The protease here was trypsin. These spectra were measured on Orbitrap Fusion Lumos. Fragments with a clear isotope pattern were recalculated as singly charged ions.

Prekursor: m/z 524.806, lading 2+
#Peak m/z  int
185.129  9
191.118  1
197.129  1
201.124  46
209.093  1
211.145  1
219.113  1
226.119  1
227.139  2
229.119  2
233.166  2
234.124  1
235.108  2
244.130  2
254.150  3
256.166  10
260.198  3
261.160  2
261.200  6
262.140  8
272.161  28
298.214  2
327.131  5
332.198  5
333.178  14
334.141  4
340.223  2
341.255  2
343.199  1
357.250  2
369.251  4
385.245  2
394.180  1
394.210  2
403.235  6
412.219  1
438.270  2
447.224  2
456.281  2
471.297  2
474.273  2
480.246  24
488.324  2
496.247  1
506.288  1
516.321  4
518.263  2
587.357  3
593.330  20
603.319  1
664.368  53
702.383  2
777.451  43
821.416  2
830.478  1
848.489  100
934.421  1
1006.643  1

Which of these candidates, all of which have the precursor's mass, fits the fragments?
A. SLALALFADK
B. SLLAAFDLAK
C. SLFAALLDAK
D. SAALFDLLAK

SLALALFADK, labeled A.

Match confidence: firm, 99%
Ion assignments: 848.489 y8 | 664.368 y6 | 201.124 b2 | 777.451 y7 | 272.161 b3 | 480.246 y4 | 593.330 y5 | 333.178 y3 | 256.166 internal-ALA | 185.129 internal-LA | 262.140 y2 | 403.235 internal-ALFA | 332.198 internal-ALF | 369.251 internal-LALA | 334.141 internal-FAD | 254.150 b3-18 | 385.245 b4 | 447.224 internal-LFAD | 298.214 internal-LAL | 244.130 y2-18 | 261.160 internal-LF | 456.281 b5 | 357.250 a4 | 438.270 b5-18 | 233.166 internal-LF-28 | 830.478 y8-18 | 191.118 internal-FA-28 | 219.113 internal-FA